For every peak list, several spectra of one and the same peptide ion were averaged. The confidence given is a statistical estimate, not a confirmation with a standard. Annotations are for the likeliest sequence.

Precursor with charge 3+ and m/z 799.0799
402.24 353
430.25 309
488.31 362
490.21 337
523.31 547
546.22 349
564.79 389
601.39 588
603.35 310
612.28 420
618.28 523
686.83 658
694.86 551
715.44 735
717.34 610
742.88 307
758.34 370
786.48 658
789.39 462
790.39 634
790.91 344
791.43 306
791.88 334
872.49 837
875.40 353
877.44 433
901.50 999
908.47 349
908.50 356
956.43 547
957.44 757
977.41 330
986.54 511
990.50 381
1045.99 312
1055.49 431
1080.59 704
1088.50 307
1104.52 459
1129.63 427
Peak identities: 488.31 y4+; 601.39 y5+ +L; 715.44 y6+ +N; 786.48 y7+ +A; 901.50 y8+ +D; 490.21 b4+; 618.28 b5+ +Q; 717.34 b6+ +V; 1104.52 b10+
Possible identities: {"FVNEQVASQTYNLDANLSLLR": "very strong"}
PTMs: none
Theoretical neutral mass: 2394.2179 Da
Intensity explained: 28%
Residues whose order the peaks leave open: F1-E4, A7-T10, Y11-L13, S18-R21

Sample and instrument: In terms of species, the sample is from Zea mays. Frag. method: CID.